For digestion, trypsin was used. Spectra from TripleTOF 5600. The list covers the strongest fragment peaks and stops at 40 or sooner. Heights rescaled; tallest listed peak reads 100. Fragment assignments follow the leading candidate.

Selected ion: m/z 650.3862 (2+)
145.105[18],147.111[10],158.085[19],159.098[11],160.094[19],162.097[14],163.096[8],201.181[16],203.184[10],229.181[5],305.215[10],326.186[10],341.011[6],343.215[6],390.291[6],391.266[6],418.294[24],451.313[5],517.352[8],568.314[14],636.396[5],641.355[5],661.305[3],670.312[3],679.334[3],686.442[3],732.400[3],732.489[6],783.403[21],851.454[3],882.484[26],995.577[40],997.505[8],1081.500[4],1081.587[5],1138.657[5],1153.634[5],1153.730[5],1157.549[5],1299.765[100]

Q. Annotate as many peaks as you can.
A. y(3) +PAR = 343.215, y(5) +PQ = 568.314, y(7) +SQ = 783.403, y(8) +V = 882.484, b(1) +(itraq8)-I = 418.294, b(2) +V = 517.352, y(3)-NH3 = 326.186, precursor = 1299.765

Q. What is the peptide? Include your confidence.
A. (itraq8)-IVSQPQPAR
Match confidence: 0.98

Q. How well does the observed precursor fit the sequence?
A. Using the theoretical m/z of 650.3879, one obtains an error of -2.7 ppm.

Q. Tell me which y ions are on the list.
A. y3, y5, y7 and y8.